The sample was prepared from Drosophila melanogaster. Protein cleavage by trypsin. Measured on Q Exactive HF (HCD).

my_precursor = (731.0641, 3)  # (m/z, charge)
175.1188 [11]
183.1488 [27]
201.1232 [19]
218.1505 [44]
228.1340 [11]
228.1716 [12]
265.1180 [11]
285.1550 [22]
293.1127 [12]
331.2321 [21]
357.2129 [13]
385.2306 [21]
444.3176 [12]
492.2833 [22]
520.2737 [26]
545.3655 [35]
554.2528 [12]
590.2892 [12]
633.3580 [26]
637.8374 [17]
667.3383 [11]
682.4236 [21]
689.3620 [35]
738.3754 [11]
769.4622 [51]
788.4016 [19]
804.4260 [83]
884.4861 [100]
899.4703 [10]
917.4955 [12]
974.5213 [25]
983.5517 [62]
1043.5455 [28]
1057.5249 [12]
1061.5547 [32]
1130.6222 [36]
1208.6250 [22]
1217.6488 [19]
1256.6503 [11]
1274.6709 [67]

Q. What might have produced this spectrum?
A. KVEYINGLGSFVDSHTLLAK (99%)

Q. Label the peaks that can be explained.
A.
  201.1232 y2-NH3
  218.1505 y2
  228.1340 int(IN)
  228.1716 b2
  265.1180 int(EY-CO)
  285.1550 int(ING)
  293.1127 int(EY)
  331.2321 y3
  357.2129 b3
  385.2306 y7++
  444.3176 y4
  492.2833 y9++
  520.2737 b4
  545.3655 y5
  633.3580 b5
  637.8374 y12++
  682.4236 y6
  769.4622 y7
  804.4260 b7
  884.4861 y8
  917.4955 b8
  974.5213 b9
  983.5517 y9
  1043.5455 b10-H2O
  1061.5547 b10
  1130.6222 y10
  1208.6250 b11
  1217.6488 y11
  1256.6503 y12-H2O
  1274.6709 y12